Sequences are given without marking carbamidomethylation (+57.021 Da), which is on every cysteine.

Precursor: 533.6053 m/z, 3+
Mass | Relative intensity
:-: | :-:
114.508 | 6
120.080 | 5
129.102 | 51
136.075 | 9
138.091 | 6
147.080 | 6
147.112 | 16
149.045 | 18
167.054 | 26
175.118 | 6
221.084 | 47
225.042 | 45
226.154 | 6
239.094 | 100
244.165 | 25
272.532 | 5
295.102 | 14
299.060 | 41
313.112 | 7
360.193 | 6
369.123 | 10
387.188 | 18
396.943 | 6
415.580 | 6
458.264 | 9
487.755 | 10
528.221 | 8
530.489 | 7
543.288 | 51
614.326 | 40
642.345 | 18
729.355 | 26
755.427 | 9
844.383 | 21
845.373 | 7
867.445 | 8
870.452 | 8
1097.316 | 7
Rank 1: VKETPSLDDAGNQPK
Probability correct: 99%
Alternative assignments: none
Modified residues: none | Monoisotopic mass: 1597.7948 Da | Explained intensity: 39% | Cleavages seen: 8 of 14 | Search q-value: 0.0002 | Order taken from the database: V1-T4, P5-S6, G11-Q13
Peak identities: 147.112: y1, 244.165: y2, 543.288: y5, 614.326: y6, 729.355: y7, 844.383: y8, 458.264: b4, 642.345: b6, 755.427: b7, 870.452: b8, 129.102: y1-H2O, 226.154: y2-H2O

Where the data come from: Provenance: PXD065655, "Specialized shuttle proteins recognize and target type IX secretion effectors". Species sampled: Flavobacterium johnsoniae. Sample details: strain: CJ1827 (streptomycin-resistant derivative of ATCC 17061); material: cell lysate; medium: Casitone Yeast Extract (CYE); extract: anti-GFP co-immunoprecipitation after DSSO cross-linking. The protease used was trypsin. Instrument used: Q Exactive Plus. Where isotope peaks gave a fragment's charge, it was converted to its singly charged m/z.